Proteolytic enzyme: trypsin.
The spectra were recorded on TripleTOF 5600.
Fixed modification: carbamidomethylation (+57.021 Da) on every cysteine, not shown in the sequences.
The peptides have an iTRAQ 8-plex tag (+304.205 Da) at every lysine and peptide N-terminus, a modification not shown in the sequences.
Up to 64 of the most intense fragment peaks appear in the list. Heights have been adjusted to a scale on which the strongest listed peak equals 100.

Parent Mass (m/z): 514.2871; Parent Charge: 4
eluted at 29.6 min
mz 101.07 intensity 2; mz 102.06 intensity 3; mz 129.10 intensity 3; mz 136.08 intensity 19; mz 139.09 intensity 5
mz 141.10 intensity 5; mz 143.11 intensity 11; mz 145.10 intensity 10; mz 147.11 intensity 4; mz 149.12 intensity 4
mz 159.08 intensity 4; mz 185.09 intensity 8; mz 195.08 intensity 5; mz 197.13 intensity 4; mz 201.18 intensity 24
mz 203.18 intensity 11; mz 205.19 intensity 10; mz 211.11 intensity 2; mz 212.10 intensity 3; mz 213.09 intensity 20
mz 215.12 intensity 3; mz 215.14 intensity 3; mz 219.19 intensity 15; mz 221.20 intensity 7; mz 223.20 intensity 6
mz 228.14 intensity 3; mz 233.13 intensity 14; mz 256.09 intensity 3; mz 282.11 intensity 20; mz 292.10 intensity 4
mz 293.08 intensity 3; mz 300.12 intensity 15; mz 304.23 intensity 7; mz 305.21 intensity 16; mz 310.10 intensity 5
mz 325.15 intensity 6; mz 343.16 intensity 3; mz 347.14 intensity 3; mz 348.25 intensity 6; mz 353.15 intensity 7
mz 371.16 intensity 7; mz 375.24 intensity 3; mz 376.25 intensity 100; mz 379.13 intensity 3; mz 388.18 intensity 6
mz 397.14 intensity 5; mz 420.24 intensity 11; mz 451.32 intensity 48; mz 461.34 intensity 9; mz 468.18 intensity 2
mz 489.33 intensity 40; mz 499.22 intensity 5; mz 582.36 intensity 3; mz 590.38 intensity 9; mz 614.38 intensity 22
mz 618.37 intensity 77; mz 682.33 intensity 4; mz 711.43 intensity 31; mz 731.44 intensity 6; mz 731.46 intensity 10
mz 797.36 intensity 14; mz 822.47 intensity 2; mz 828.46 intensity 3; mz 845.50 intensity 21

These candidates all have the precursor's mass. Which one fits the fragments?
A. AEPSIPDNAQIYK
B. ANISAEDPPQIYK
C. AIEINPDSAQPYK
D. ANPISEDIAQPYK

Pick C, AIEINPDSAQPYK.

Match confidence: secure, 99%
Fragment assignments: 101.07: immonium Q | 102.06: immonium E | 136.08: immonium Y | 159.08: internal SA | 212.10: internal NP | 213.09: internal PD | 282.11: internal PDS-H2O | 300.12: internal PDS | 305.21: whole tag | 348.25: a(1) | 376.25: b(1) | 451.32: y(1) | 461.34: a(2) | 489.33: b(2) | 499.22: internal PDSAQ | 590.38: a(3) | 614.38: y(2) | 618.37: b(3) | 711.43: y(3) | 731.46: b(4) | 822.47: y(4)-NH3 | 845.50: b(5)